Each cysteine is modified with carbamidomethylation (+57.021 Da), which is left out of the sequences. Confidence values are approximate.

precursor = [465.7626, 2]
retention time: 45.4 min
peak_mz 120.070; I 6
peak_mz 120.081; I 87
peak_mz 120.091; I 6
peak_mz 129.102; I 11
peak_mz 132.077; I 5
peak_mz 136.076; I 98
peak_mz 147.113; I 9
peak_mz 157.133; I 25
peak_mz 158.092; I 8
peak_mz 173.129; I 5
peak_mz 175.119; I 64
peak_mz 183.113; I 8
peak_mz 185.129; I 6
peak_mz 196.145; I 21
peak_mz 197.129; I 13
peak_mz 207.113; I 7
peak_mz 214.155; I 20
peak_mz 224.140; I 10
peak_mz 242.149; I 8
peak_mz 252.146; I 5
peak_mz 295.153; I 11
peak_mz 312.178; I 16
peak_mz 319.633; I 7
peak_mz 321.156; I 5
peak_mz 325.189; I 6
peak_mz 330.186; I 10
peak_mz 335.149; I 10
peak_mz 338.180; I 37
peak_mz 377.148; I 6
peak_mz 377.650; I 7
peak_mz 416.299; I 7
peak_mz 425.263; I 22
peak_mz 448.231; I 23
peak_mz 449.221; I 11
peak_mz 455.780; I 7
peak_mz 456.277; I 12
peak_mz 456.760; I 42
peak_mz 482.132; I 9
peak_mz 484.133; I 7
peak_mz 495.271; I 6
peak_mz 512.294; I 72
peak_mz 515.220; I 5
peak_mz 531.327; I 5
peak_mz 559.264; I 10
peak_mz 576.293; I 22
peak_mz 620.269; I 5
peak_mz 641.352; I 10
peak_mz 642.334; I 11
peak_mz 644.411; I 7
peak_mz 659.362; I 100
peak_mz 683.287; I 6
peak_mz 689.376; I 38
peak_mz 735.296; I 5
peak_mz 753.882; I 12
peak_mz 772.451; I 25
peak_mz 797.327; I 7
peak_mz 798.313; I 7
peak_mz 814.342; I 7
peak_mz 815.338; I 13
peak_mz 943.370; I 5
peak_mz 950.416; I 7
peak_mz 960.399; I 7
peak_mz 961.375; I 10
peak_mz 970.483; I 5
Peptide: QLLQLCR - firm
Elemental formula: C39H71N13O11S; Monoisotopic mass: 929.5117 Da; Error: -1.1 ppm; Explained intensity: 24%; Backbone bonds with an ion: 5 of 6; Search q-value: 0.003; Protein: Complement C3 (LOC127354389, A0A8C4HN87); Specificity: one end was not made by the enzyme; Stretches of unproven order: Q1-L2
Matched peaks:
175.119,y1
456.760,precursor-H2O^2
689.376,y5
448.231,y3
576.293,y4
214.155,a2
335.149,y2
224.140,b2-H2O
559.264,y4-NH3
242.149,b2
158.092,y1-NH3

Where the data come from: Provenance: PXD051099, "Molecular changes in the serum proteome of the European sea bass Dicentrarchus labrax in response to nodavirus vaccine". This one is from Dicentrarchus labrax. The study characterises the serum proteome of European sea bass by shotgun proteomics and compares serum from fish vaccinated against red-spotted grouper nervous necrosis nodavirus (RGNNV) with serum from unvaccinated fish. The sample: material: blood serum. The proteins were cleaved with trypsin. These spectra were measured on Orbitrap Exploris 480.